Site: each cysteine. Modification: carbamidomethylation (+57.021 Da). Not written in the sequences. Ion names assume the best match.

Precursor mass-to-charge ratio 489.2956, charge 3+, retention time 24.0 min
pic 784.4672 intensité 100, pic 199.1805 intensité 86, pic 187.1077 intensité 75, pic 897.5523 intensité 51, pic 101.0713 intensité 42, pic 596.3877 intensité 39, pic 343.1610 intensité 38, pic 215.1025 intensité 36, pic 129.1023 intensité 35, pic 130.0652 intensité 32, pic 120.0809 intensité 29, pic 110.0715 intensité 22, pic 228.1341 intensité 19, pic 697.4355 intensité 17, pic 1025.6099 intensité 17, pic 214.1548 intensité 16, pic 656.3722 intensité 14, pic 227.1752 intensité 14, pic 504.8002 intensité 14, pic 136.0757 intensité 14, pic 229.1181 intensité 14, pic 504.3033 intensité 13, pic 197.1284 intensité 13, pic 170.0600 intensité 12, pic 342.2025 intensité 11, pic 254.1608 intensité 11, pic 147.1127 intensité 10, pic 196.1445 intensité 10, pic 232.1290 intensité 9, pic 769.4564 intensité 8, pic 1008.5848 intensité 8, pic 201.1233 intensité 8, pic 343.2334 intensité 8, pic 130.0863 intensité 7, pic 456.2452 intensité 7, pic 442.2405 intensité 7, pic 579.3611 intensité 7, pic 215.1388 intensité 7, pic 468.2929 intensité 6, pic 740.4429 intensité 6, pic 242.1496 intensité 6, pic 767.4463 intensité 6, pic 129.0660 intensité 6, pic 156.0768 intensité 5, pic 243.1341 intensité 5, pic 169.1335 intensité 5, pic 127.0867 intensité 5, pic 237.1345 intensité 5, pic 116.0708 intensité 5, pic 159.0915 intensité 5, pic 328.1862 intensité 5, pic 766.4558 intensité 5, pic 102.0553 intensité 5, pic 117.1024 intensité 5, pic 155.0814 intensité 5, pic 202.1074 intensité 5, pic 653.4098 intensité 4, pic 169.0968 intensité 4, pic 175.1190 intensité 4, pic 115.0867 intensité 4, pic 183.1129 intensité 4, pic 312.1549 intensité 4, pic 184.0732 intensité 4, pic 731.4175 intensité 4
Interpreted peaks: y1 = 147.1127; y3 = 343.2334; y5 = 596.3877; y6 = 697.4355; y7 = 784.4672; y8 = 897.5523; y9 = 1025.6099; b2 = 227.1752; b3 = 342.2025; y1-H2O = 129.1023; y1-NH3 = 130.0863; y5-NH3 = 579.3611; y7-H2O = 766.4558; y7-NH3 = 767.4463; y9-NH3 = 1008.5848; y9-H2O++ = 504.3033; y9-NH3++ = 504.8002; a2 = 199.1805; internal PV-CO = 169.1335; internal IS-H2O = 183.1129; internal DV-CO = 187.1077; internal PV = 197.1284; internal IS = 201.1233; internal QI-CO = 214.1548; internal DV = 215.1025; internal VQ = 228.1341; internal ID = 229.1181; internal QI = 242.1496; internal PR = 254.1608; internal IDV = 328.1862; internal DVQ = 343.1610; internal STPR = 442.2405; internal IDVQ = 456.2452; immonium Q = 101.0713
Potential peptides:
#1 IIDVQISTPRPVK (0.99)
Modifications: none; Mass error: -1.0 ppm; Explained intensity: 75%; Neutral mass: 1464.865 Da; Order not shown by the fragments: P9-R10, P11-V12

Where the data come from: The biological material was derived from Homo sapiens. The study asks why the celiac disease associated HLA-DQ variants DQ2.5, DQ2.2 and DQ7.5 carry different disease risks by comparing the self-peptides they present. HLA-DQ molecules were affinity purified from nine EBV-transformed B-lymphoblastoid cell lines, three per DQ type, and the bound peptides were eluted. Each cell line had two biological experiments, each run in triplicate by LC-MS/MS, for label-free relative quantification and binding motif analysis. Experimental condition: strain: EBV-transformed B-lymphoblastoid cell line; material: cells; medium: RPMI with 10% fetal calf serum; extract: HLA-DQ bound peptides, anti-DQ affinity purification and acid elution; method: nano-LC C18, Q Exactive data-dependent acquisition, positive mode. Fragmentation mode: HCD.